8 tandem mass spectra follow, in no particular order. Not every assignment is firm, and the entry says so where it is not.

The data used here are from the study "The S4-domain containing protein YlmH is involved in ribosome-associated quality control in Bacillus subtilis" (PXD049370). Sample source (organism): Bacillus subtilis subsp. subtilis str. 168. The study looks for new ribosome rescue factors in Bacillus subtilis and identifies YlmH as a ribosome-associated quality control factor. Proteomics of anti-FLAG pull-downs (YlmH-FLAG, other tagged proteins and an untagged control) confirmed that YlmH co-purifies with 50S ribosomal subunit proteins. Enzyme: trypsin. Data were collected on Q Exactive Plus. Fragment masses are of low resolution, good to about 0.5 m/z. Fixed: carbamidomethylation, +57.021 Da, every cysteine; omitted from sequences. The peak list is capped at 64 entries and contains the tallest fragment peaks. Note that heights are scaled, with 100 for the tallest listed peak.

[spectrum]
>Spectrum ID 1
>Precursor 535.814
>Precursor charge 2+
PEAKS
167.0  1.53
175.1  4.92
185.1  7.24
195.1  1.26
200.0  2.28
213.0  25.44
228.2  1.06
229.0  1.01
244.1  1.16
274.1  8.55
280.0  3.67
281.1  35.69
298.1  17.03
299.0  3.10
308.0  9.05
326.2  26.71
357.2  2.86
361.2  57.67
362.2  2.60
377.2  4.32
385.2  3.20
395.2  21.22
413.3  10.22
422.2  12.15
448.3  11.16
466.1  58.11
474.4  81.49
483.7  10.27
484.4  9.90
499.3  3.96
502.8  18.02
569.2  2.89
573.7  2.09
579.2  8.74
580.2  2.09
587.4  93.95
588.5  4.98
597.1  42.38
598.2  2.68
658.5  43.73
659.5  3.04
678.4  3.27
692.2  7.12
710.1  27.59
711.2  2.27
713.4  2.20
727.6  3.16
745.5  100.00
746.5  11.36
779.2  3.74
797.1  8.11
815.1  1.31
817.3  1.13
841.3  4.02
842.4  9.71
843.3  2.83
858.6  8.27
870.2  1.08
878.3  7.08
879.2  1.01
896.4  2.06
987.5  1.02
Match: (+26)-EGLSAIISVR [0.75]
Assigned peaks: 175.1 -> y1, 185.1 -> a2, 195.1 -> b2-H2O, 213.0 -> b2, 274.1 -> y2, 298.1 -> a3, 308.0 -> b3-H2O, 326.2 -> b3, 361.2 -> y3, 362.2 -> y3 iso1, 385.2 -> a4, 395.2 -> b4-H2O, 413.3 -> b4, 466.1 -> b5-H2O, 474.4 -> y4, 484.4 -> b5, 579.2 -> b6-H2O, 580.2 -> b6-H2O iso1, 587.4 -> y5, 588.5 -> y5 iso1, 597.1 -> b6, 598.2 -> b6 iso1, 658.5 -> y6, 659.5 -> y6 iso1, 727.6 -> y7-H2O, 745.5 -> y7, 746.5 -> y7 iso1, 858.6 -> y8, 896.4 -> b9

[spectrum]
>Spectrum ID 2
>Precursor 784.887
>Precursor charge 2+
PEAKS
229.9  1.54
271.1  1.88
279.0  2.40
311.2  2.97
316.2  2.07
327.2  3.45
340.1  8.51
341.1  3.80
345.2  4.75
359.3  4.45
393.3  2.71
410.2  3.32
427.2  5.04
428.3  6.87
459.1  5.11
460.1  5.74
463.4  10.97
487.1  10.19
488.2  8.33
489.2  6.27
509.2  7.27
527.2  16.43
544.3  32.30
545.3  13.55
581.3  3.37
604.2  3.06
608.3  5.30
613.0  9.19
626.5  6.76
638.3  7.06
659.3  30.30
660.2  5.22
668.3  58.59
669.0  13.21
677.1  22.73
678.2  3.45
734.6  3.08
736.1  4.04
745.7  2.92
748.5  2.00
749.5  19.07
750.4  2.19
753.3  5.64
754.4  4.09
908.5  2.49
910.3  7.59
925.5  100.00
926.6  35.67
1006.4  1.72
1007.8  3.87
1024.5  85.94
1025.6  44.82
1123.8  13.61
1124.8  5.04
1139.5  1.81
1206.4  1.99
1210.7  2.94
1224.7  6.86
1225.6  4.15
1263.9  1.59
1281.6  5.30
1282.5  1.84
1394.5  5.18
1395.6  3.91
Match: TNQ(deam)TVVHEDNAAIR [0.55]; TN(deam)QTVVHEDNAAIR [0.40]
Same sequence; the site is what is uncertain.
Assigned peaks for the leading candidate: 327.2 -> b3-H2O, 345.2 -> b3, 359.3 -> y3, 428.3 -> b4-H2O, 463.4 -> y8^2, 527.2 -> b5-H2O, 544.3 -> y5, 545.3 -> b5, 613.0 -> y11^2, 659.3 -> y6, 660.2 -> y6 iso1, 734.6 -> y13^2, 908.5 -> y8-NH3, 925.5 -> y8, 926.6 -> y8 iso1, 1024.5 -> y9, 1025.6 -> y9 iso1, 1139.5 -> b10, 1210.7 -> b11, 1224.7 -> y11, 1225.6 -> y11 iso1, 1281.6 -> b12, 1282.5 -> b12 iso1

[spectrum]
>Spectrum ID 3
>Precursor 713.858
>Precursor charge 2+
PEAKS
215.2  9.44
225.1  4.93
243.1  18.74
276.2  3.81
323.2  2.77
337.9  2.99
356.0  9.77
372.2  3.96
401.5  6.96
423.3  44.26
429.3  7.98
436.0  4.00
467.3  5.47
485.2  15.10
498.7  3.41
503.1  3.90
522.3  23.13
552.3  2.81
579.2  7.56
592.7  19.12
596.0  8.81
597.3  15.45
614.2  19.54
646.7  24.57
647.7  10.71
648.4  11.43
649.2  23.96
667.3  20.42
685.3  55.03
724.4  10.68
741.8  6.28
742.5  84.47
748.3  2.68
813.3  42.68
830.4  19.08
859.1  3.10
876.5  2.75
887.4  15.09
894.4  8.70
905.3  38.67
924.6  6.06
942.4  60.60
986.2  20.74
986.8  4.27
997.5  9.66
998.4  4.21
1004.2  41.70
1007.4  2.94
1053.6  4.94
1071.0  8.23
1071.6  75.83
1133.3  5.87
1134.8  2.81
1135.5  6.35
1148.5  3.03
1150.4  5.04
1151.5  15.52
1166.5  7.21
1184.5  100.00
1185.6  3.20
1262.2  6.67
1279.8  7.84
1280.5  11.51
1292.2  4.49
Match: (ac)-TVLEEAGYVFEK [0.70]
Assigned peaks: 215.2 -> a2, 225.1 -> b2-H2O, 243.1 -> b2, 276.2 -> y2, 423.3 -> y3, 467.3 -> b4-H2O, 485.2 -> b4, 522.3 -> y4, 592.7 -> y10^2, 597.3 -> b5-NH3, 614.2 -> b5, 667.3 -> b6-H2O or y5-H2O, 685.3 -> y5 or b6, 724.4 -> y6-H2O or b7-H2O, 742.5 -> y6 or b7, 813.3 -> y7, 887.4 -> b8-H2O, 905.3 -> b8, 942.4 -> y8, 1053.6 -> y9-H2O, 1071.6 -> y9, 1151.5 -> b10, 1166.5 -> y10-H2O, 1184.5 -> y10, 1185.6 -> y10 iso1, 1280.5 -> b11

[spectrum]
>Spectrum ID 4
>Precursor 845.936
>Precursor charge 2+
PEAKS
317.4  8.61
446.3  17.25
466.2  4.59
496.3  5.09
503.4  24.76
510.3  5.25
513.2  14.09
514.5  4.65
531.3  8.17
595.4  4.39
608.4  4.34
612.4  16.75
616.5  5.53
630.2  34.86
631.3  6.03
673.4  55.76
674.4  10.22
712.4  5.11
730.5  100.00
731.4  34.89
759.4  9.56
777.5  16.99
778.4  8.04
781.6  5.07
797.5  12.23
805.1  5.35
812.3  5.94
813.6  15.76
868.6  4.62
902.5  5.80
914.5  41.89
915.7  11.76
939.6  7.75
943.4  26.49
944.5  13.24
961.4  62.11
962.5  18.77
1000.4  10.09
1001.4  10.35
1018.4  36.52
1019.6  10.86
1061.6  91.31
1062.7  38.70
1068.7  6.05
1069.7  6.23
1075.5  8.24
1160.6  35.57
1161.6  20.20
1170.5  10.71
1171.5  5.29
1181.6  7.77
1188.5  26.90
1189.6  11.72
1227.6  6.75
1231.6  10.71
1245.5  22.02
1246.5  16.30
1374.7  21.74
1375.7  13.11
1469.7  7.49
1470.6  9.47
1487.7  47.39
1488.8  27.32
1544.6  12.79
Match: N(deam)DQTAVFALGGLGEIGK [0.50]; NDQ(deam)TAVFALGGLGEIGK [0.50]
Same sequence; the site is what is uncertain.
Assigned peaks for the leading candidate: 317.4 -> y3, 446.3 -> y4, 503.4 -> y5, 513.2 -> b5-H2O, 531.3 -> b5 or y11^2, 612.4 -> b6-H2O, 630.2 -> b6, 631.3 -> b6 iso1, 673.4 -> y7, 674.4 -> y7 iso1, 712.4 -> y8-H2O, 730.5 -> y8, 731.4 -> y8 iso1, 759.4 -> b7-H2O, 777.5 -> b7, 778.4 -> b7 iso1, 914.5 -> y10, 943.4 -> b9-H2O, 961.4 -> b9, 962.5 -> b9 iso1, 1000.4 -> b10-H2O, 1001.4 -> b10-NH3, 1018.4 -> b10, 1019.6 -> b10 iso1, 1061.6 -> y11, 1062.7 -> y11 iso1, 1075.5 -> b11, 1160.6 -> y12, 1161.6 -> y12 iso1, 1170.5 -> b12-H2O, 1188.5 -> b12, 1189.6 -> b12 iso1, 1227.6 -> b13-H2O, 1231.6 -> y13, 1245.5 -> b13, 1246.5 -> b13 iso1, 1374.7 -> b14, 1375.7 -> b14 iso1, 1469.7 -> b15-H2O, 1470.6 -> b15-NH3, 1487.7 -> b15, 1488.8 -> b15 iso1, 1544.6 -> b16

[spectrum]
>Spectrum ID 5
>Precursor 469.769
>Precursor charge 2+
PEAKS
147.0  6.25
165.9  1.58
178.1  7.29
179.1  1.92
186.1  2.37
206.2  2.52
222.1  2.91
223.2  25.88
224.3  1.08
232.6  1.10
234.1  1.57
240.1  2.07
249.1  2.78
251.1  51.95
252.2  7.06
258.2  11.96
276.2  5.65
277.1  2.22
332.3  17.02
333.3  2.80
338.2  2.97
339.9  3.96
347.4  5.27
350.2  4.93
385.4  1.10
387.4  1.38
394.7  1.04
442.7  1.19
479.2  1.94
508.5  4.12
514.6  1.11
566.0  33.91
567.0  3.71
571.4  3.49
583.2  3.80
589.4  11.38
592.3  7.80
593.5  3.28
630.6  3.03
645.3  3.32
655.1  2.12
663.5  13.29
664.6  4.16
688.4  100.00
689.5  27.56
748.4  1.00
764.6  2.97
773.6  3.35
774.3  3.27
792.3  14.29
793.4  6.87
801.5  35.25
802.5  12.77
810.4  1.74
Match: HLVQ(deam)LAEK [0.99]
Assigned peaks: 147.0 -> y1, 223.2 -> a2, 251.1 -> b2, 258.2 -> y2-H2O, 276.2 -> y2, 332.3 -> b3-H2O, 347.4 -> y3, 350.2 -> b3, 571.4 -> y5-H2O, 589.4 -> y5, 592.3 -> b5, 593.5 -> b5 iso1, 645.3 -> b6-H2O, 663.5 -> b6, 664.6 -> b6 iso1, 688.4 -> y6, 689.5 -> y6 iso1, 774.3 -> b7-H2O, 792.3 -> b7, 793.4 -> b7 iso1, 801.5 -> y7, 802.5 -> y7 iso1

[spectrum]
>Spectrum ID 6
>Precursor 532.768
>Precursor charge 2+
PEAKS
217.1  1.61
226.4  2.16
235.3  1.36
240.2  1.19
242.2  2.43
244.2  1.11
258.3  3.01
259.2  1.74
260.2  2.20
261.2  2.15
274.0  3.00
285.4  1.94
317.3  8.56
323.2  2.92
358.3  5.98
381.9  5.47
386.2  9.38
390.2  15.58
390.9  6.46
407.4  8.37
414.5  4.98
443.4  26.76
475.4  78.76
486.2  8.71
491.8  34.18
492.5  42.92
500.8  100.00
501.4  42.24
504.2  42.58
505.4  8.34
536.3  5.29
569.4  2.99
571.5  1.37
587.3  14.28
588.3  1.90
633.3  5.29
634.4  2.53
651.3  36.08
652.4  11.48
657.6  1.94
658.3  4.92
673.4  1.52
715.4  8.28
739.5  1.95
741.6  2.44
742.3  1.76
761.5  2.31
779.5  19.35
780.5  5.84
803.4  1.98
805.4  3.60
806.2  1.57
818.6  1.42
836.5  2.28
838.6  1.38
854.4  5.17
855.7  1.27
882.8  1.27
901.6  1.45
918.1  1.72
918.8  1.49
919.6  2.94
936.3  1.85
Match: N(deam)GIKDEM(ox)IK [0.98]
Assigned peaks: 242.2 -> y2-H2O, 258.3 -> a3, 260.2 -> y2, 317.3 -> y5-H2O^2, 386.2 -> a4, 390.2 -> y3-NH3 or y6^2, 407.4 -> y3, 475.4 -> y8^2, 536.3 -> y4, 633.3 -> y5-H2O, 651.3 -> y5, 652.4 -> y5 iso1, 658.3 -> b6, 761.5 -> y6-H2O, 779.5 -> y6, 780.5 -> y6 iso1, 805.4 -> b7, 806.2 -> b7 iso1

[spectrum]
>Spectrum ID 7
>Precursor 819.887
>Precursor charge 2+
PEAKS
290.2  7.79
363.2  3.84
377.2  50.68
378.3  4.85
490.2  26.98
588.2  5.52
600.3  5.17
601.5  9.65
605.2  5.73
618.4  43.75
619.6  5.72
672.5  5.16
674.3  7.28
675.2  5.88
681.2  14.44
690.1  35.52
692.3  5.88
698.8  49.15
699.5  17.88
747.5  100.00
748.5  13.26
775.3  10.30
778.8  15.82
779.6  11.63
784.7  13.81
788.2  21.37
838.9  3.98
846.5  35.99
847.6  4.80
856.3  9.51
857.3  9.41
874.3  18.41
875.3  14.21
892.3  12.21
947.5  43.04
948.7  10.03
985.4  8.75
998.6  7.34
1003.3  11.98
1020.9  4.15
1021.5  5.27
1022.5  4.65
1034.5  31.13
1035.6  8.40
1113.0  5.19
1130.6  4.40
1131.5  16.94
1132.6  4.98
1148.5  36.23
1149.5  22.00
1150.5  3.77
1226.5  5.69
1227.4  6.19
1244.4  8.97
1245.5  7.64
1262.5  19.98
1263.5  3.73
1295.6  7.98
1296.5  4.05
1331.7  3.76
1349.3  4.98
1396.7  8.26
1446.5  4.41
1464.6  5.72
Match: LQ(deam)TM(ox)NSTVEQLSDR [0.98]
Assigned peaks: 290.2 -> y2, 377.2 -> y3, 378.3 -> y3 iso1, 490.2 -> y4, 588.2 -> b5-NH3, 600.3 -> y5-H2O, 605.2 -> b5, 618.4 -> y5, 619.6 -> y5 iso1, 674.3 -> b6-H2O, 692.3 -> b6, 698.8 -> y12^2, 747.5 -> y6, 748.5 -> y6 iso1, 775.3 -> b7-H2O, 846.5 -> y7, 847.6 -> y7 iso1, 874.3 -> b8-H2O, 892.3 -> b8, 947.5 -> y8, 948.7 -> y8 iso1, 1021.5 -> b9, 1034.5 -> y9, 1035.6 -> y9 iso1, 1130.6 -> y10-H2O, 1131.5 -> b10-H2O or y10-NH3, 1148.5 -> y10, 1262.5 -> b11, 1263.5 -> b11 iso1, 1295.6 -> y11, 1296.5 -> y11 iso1, 1331.7 -> b12-H2O, 1396.7 -> y12, 1464.6 -> b13

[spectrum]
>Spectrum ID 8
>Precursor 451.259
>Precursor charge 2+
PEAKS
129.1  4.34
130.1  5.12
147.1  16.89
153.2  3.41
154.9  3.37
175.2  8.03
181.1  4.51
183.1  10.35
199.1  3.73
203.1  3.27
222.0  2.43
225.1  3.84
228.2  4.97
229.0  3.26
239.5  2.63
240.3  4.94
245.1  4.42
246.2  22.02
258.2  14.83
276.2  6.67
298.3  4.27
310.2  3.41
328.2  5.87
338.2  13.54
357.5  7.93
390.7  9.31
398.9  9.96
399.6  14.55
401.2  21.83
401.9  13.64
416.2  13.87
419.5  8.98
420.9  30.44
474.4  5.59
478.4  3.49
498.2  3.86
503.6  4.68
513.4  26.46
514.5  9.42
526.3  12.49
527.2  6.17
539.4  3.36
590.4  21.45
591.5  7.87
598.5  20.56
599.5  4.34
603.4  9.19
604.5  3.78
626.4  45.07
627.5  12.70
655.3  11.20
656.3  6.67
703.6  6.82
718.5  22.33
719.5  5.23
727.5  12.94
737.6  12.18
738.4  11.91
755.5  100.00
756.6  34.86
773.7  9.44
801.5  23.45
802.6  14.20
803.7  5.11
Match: (ac)-RLSNLEK [0.85]
Assigned peaks: 129.1 -> y1-H2O, 130.1 -> y1-NH3, 147.1 -> y1, 199.1 -> b1, 258.2 -> y2-H2O, 276.2 -> y2, 513.4 -> b4, 514.5 -> b4 iso1, 590.4 -> y5, 591.5 -> y5 iso1, 598.5 -> a5, 626.4 -> b5, 627.5 -> b5 iso1, 703.6 -> y6, 727.5 -> a6, 737.6 -> b6-H2O, 755.5 -> b6, 756.6 -> b6 iso1